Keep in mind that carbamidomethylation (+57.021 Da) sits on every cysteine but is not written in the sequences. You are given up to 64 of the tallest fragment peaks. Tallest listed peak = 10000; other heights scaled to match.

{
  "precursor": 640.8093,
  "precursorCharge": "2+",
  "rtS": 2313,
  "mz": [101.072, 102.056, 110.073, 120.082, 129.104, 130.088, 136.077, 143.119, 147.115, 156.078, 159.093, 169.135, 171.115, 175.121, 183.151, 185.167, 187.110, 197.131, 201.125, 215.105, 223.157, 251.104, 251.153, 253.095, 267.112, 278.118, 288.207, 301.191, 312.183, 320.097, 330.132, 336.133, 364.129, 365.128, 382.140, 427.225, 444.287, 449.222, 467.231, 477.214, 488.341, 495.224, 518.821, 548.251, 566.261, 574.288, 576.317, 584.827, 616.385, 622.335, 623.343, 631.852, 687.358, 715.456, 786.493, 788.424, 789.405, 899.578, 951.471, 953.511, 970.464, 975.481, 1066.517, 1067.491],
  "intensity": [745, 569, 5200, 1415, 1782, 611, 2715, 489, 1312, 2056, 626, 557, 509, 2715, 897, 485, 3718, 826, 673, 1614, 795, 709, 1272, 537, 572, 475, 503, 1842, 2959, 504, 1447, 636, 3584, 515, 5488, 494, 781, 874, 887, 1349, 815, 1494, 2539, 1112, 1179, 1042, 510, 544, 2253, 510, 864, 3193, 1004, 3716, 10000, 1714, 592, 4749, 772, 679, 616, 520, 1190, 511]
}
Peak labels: y1 at 175.121, y2 at 312.183, y5 at 687.358, y6 at 788.424, y7 at 951.471, y8 at 1066.517, b2 at 215.105, b3 at 330.132, y7-H2O²⁺ at 467.231, y9-H2O²⁺ at 574.288, a2 at 187.110, immonium H at 110.073, immonium F at 120.082, immonium Y at 136.077
Best match: DVDYTLFDHR (prob. 0.98)
Mods: none; Formula: C57H81N15O19; Calculated mass: 1279.5833 Da; Explained intensity: 29%; Bonds covered: 6 of 9; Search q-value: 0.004; Organism: Homo sapiens; Termini: one end was not made by the enzyme; Order taken from the database: D1-V2, L6-D8

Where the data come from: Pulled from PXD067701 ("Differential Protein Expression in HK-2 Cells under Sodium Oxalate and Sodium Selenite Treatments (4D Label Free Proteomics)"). The sample analysed here came from Homo sapiens. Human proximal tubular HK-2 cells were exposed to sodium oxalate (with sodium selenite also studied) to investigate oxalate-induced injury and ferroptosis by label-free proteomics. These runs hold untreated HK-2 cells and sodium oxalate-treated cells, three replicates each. Sample conditions: strain: HK-2; material: cells. Digest: trypsin. Fragment spectra were generated by HCD and measured on Q Exactive.